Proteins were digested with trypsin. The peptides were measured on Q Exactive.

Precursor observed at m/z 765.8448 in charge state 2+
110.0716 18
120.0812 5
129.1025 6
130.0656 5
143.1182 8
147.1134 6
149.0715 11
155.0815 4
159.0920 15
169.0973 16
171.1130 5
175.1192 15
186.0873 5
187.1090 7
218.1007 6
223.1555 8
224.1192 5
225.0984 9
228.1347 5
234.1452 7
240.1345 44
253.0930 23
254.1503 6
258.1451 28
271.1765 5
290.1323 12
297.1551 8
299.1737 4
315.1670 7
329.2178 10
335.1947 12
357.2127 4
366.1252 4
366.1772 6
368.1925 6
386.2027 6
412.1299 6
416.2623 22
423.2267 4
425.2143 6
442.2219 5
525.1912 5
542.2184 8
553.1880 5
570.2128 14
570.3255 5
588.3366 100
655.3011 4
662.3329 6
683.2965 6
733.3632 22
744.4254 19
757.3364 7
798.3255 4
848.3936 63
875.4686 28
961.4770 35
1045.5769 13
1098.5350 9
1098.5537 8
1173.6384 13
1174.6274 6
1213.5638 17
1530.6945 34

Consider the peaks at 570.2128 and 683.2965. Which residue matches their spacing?
The step is 113.0837; leucine or isoleucine (L/I) has residue mass 113.0841 and matches it.

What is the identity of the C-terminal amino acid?
Residue: arginine (R).

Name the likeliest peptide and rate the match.
WMDHIDAMDQLR
Reliability: 0.99
Competing matches: none close

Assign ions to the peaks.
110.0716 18 imm. H
120.0812 5 n/a
129.1025 6 n/a
130.0656 5 n/a
143.1182 8 n/a
147.1134 6 n/a
149.0715 11 n/a
155.0815 4 n/a
159.0920 15 imm. W
169.0973 16 n/a
171.1130 5 n/a
175.1192 15 y1
186.0873 5 n/a
187.1090 7 n/a
218.1007 6 n/a
223.1555 8 n/a
224.1192 5 n/a
225.0984 9 n/a
228.1347 5 n/a
234.1452 7 n/a
240.1345 44 n/a
253.0930 23 n/a
254.1503 6 n/a
258.1451 28 n/a
271.1765 5 y2-NH3
290.1323 12 a2
297.1551 8 n/a
299.1737 4 n/a
315.1670 7 n/a
329.2178 10 n/a
335.1947 12 n/a
357.2127 4 n/a
366.1252 4 n/a
366.1772 6 internal-DHI
368.1925 6 n/a
386.2027 6 n/a
412.1299 6 n/a
416.2623 22 y3
423.2267 4 n/a
425.2143 6 n/a
442.2219 5 n/a
525.1912 5 n/a
542.2184 8 a4
553.1880 5 n/a
570.2128 14 b4
570.3255 5 n/a
588.3366 100 n/a
655.3011 4 a5
662.3329 6 y5
683.2965 6 b5
733.3632 22 y6
744.4254 19 n/a
757.3364 7 precursor-NH3^2+
798.3255 4 b6
848.3936 63 y7
875.4686 28 n/a
961.4770 35 y8
1045.5769 13 n/a
1098.5350 9 y9
1098.5537 8 n/a
1173.6384 13 n/a
1174.6274 6 n/a
1213.5638 17 y10
1530.6945 34 n/a

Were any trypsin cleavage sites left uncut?
Missed sites: 0.

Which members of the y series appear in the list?
y1, y3, y5, y6, y7, y8, y9 and y10.